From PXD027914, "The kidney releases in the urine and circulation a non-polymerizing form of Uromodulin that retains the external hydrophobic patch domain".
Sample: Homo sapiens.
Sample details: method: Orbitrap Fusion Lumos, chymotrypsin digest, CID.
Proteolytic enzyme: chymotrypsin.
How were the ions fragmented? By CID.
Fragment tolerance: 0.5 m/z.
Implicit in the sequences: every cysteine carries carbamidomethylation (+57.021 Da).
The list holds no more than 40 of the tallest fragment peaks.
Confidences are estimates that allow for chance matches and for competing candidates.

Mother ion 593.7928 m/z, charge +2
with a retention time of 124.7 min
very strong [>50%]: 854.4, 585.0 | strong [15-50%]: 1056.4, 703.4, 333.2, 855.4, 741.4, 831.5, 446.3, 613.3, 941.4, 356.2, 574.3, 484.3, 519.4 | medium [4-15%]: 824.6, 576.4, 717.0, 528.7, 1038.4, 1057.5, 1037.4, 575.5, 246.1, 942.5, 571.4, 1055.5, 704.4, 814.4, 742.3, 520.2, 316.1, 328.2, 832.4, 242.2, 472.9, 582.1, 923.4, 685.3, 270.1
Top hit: [Gln->pyro-Glu]-QMIQEQISNL
Assignment confidence: 99%
Modifications: cyclisation to pyroglutamate on the N-terminus; Monoisotopic mass: 1185.5700 Da; Error: +0.9 ppm; Cleavages seen: 7 of 9; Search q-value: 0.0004; Organism: Homo sapiens
Peak annotations:
246.1 y2
316.1 y3-NH3
328.2 a3
333.2 y3
356.2 b3
446.3 y4
484.3 b4
574.3 y5
585.0 prec-H2O^2
613.3 b5
685.3 y6-H2O
703.4 y6
704.4 y6+i
741.4 b6
742.3 b6+i
814.4 y7-NH3
831.5 y7
832.4 y7+i
854.4 b7
855.4 b7+i
923.4 b8-H2O
941.4 b8
942.5 b8+i
1037.4 b9-H2O
1038.4 b9-NH3
1055.5 b9